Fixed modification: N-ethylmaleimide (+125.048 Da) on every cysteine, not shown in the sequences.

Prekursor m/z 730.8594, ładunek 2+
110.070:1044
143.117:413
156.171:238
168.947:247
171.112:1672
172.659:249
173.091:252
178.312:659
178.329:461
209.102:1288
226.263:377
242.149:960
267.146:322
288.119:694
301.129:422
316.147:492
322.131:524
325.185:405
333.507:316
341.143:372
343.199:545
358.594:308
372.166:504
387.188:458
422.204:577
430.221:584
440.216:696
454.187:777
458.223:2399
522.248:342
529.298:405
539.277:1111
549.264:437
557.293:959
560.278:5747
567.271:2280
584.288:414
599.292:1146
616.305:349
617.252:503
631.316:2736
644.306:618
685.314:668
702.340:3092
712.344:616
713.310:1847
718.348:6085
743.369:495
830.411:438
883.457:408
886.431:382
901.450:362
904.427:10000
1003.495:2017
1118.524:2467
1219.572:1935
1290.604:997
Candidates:
* VAATDVWSAPGSSGR | 99%
Modified residues: none
Chemical formula: C62H97N19O22
Intensity explained: 66%
Backbone bonds with an ion: 8 of 14
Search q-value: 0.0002
Protein: Cysteine-rich PDZ-binding protein (FGENESH: predicted gene_6.55, A0A061BJB9)
Residues: 15-29
Protein's organism: Rhodotorula toruloides
Precursor neutral mass: 1459.704 Da
Order not fixed by the main ion series: V1-A2, P10-R15
Fragment ions: a2+ 143.117, b2+ 171.112, internal-AT 173.091, b3+ 242.149, internal-ATD 288.119, b4-H2O+ 325.185, b4+ 343.199, internal-ATDV 387.188, b5-H2O+ 440.216, b5+ 458.223, a6+ 529.298, b6-H2O+ 539.277, b6+ 557.293, y6+ 560.278, y7+ 631.316, y8+ 718.348, b7+ 743.369, b8+ 830.411, b9+ 901.450, y9+ 904.427, y10+ 1003.495, y11+ 1118.524, y12+ 1219.572, y13+ 1290.604

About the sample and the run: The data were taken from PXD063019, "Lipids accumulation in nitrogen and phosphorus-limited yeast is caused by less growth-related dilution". Species in the dataset: Yarrowia lipolytica and Rhodotorula toruloides. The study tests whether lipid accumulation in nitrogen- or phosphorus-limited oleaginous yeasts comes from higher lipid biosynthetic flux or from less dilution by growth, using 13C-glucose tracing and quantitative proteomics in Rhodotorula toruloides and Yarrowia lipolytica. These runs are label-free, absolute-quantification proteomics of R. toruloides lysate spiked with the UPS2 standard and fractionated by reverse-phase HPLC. Conditions of this sample: strain: IFO0880; material: cells; method: label-free data-dependent acquisition, Orbitrap Fusion Lumos. Proteins were cut into peptides with trypsin. Peptide fragmentation: HCD.